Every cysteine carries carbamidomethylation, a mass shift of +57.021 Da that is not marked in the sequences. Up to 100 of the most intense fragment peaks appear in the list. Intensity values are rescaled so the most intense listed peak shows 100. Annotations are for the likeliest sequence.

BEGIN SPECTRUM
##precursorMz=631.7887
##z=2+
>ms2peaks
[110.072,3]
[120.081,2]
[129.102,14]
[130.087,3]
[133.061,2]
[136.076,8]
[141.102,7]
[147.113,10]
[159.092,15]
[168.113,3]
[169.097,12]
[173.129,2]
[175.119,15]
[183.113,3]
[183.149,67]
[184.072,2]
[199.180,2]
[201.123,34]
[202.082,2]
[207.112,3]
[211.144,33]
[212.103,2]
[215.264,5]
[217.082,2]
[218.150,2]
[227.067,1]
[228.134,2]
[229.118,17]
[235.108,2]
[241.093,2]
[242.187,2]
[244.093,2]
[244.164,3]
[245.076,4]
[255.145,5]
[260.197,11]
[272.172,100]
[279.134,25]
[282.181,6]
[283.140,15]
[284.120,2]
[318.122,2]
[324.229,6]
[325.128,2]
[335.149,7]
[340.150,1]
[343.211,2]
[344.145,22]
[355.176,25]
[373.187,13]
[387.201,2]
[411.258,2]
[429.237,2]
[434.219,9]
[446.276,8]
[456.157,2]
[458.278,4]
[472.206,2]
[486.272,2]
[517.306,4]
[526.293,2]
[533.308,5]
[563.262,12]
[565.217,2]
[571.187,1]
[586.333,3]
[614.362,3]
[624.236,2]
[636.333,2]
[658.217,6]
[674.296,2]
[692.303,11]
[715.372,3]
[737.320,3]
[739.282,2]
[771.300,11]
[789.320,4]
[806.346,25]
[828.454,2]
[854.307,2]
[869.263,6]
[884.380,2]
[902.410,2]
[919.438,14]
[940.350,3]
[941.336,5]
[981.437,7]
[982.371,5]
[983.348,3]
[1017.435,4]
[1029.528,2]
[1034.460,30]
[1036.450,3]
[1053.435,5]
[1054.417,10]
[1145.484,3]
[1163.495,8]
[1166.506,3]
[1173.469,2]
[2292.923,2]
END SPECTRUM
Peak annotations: y1 +R (175.119), y2 +C (335.149), y3 +V (434.219), y4 +E (563.262), y5 +E (692.303), y6 +N (806.346), y7 +L (919.438), y8 +D (1034.460), y9 +E (1163.495), b2 +VE (229.118), b3 +D (344.145), y2-NH3 (318.122), y5-H2O (674.296), y6-NH3 (789.320), y7-NH3 (902.410), y8-NH3 (1017.435), y9-H2O (1145.484), a2 (201.123), EDLN internal (472.206)
Best match: VEDLNEEVCR
Conf.: 99%
Runners-up: none
Elemental formula: C50H83N15O21S; Share of listed intensity explained: 28%; Organism: Mus musculus; Observed mass: 1261.563 Da; Peptide ends: one end was not made by the enzyme

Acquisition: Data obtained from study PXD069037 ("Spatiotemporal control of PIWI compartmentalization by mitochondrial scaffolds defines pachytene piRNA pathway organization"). Species of origin: Mus musculus. Testis lysates immunoprecipitated with anti-ASZ1 or rabbit IgG on Protein A agarose; SDS elution, SP3 trypsin digestion; C18 PepMap 35-min gradient; Q Exactive HF-X, top-10 HCD DDA. Sample details: material: testis; genotype: wild type; time: adult; extract: immunoprecipitate. The digesting enzyme was trypsin. The peak lists were processed by MaxQuant, which moves fragments of known charge to their 1+ m/z.